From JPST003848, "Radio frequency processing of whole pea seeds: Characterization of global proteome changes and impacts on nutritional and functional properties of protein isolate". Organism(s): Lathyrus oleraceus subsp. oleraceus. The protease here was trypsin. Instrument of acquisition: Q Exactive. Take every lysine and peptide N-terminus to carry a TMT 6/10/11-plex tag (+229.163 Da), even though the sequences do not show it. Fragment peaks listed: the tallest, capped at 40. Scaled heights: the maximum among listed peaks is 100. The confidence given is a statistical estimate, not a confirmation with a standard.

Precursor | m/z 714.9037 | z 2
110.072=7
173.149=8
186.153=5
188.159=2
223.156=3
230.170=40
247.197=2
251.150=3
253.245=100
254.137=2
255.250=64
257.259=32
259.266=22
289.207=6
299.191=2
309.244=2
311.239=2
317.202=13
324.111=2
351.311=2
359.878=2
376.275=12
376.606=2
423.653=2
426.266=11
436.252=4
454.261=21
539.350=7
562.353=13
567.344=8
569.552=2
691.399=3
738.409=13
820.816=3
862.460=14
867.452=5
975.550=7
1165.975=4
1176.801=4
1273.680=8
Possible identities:
1) SHLGNEWK 0.99
Calculated mass: 1427.7927 Da
Share of listed intensity explained: 40%
Backbone bonds with an ion: 6 of 7
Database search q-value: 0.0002
Precursor neutral mass: 1427.793 Da
Ion assignments:
110.072 imm. H
230.170 tag ion
289.207 a1
317.202 b1
376.275 y1
426.266 a2
436.252 b2-H2O
454.261 b2
539.350 a3
562.353 y2
567.344 b3
691.399 y3
738.409 b5
862.460 y5
867.452 b6
975.550 y6